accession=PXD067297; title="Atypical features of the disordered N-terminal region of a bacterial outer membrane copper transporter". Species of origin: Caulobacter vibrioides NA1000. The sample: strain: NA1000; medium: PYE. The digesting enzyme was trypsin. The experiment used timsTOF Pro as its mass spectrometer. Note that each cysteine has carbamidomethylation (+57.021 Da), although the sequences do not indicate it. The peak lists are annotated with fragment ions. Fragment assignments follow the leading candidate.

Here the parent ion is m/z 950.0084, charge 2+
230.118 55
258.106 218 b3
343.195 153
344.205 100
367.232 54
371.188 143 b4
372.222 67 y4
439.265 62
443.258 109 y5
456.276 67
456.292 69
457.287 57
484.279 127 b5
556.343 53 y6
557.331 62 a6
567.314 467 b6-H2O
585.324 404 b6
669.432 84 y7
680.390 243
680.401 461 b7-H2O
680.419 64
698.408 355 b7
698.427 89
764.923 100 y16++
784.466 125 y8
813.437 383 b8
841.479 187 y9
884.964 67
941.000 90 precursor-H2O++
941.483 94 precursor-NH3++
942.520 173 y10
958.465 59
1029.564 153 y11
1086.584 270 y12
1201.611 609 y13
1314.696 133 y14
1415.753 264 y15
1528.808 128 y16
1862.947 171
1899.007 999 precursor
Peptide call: AGEIITIDGSTGDILAGAPK
Confidence in the match: almost certain, 99%
Modified residues: none; Molecular formula: C82H139N21O30; Theoretical neutral mass: 1897.9997 Da; Mass error: +1.4 ppm; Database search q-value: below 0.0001; Protein: Pyruvate, phosphate dikinase (CCNA_01538, A0A0H3C7L8); Protein positions: 512-531; Measured neutral mass: 1898.002 Da; Residues whose order the peaks leave open: A1-E3, G17-K20